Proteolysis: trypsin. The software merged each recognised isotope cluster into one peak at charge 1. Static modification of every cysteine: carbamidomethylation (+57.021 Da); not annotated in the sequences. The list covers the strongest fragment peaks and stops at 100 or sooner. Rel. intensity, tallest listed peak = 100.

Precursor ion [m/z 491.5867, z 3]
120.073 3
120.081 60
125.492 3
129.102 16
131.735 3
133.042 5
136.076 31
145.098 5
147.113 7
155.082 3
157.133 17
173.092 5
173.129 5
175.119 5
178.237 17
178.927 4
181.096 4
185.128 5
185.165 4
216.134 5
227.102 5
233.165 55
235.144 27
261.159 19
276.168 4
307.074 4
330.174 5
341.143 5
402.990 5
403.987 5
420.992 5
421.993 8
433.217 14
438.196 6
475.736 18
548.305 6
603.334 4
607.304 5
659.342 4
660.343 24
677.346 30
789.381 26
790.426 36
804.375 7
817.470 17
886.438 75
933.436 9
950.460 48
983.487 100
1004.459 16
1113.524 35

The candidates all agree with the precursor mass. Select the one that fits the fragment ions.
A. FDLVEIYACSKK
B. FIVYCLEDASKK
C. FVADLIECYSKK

Candidate B. Series b and y, matched ions: 1 for A, 8 for B and 1 for C.

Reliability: very strong
Peak assignments: 120.08 F immonium, 129.10 y1-H2O, 133.04 C(cam) immonium, 136.08 Y immonium, 147.11 y1, 216.13 int SK, 233.17 a2, 261.16 b2, 330.17 y6-H2O 2+, 475.74 y8 2+, 548.31 y5, 659.34 y6-H2O, 677.35 y6, 790.43 y7, 933.44 y8-NH3, 950.46 y8, 1113.52 y9